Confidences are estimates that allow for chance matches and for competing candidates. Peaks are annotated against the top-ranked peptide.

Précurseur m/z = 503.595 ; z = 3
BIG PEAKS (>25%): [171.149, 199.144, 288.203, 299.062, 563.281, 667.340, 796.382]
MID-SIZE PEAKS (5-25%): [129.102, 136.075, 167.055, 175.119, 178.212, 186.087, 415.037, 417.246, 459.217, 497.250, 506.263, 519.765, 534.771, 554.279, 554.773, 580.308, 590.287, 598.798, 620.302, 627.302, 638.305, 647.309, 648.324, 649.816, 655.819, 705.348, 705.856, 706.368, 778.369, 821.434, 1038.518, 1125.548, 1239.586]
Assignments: 175.119 y1 +R; 288.203 y2 +L; 417.246 y3 +E; 580.308 y4 +Y; 667.340 y5 +S; 796.382 y6 +E; 1038.518 y7 +K(+114.04); 519.765 y7++; 1125.548 y8 +S; 563.281 y8++; 1239.586 y9 +N; 620.302 y9++; 655.819 y10++ +A; 705.348 y11++ +V; 199.144 b2 +VV; 778.369 y6-H2O; 554.279 y8-H2O++; 647.309 y10-NH3++; 171.149 a2; 186.087 internal-AN; 459.217 internal-SK(+114.04)E; 136.075 Y immonium
Shortlist:
1. VVANSK(+114.04)ESYELR | confident, 99%
Modified residues: a diglycine remnant of ubiquitin on K6; Molecular formula: C64H105N19O23; Monoisotopic mass: 1507.7631 Da; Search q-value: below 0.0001; Protein match: Large ribosomal subunit protein eL22 (RPL22, P35268); Location: 102-113; Species: Homo sapiens; Precursor neutral mass: 1507.763 Da; Order not shown by the fragments: none

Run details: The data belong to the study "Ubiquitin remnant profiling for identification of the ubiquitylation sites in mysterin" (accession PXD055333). The sample was obtained from Homo sapiens. Recorded for this sample: strain: HEK293T; material: cells; genotype: mysterin RING finger mutant (H4014N) overexpression; extract: K-ε-GG ubiquitin remnant peptide enrichment. Proteolysis: trypsin. The mass spectrometer used was Orbitrap Fusion Lumos, with HCD as the fragmentation method.